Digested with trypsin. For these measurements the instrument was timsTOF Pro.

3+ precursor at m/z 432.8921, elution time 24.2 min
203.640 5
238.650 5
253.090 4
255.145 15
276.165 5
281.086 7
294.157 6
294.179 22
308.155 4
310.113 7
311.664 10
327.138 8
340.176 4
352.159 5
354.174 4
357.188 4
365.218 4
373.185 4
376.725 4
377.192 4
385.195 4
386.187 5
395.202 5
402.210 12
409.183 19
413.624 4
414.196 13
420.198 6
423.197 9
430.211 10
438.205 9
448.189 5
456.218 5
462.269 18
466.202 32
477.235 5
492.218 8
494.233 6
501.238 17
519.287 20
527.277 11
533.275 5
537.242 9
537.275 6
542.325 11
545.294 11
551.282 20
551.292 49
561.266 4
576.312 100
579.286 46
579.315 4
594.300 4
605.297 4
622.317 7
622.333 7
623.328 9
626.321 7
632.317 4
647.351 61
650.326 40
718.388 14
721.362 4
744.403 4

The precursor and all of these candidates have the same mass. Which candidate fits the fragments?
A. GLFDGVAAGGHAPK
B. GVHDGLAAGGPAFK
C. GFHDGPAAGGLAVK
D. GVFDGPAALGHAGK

Answer B: GVHDGLAAGGPAFK.

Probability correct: 99%
Identified fragments: b_3 294.157; y_2 294.179; HDG internal 310.113; VHD internal 352.159; y_3 365.218; GPAF internal 373.185; b_4 409.183; HDGL internal 423.197; b_5-H2O 448.189; y_4 462.269; b_5 466.202; y_5 519.287; a_6 551.292; y_6 576.312; b_6 579.286; a_7 622.333; b_7-H2O 632.317; y_7 647.351; b_7 650.326; y_8 718.388; b_8 721.362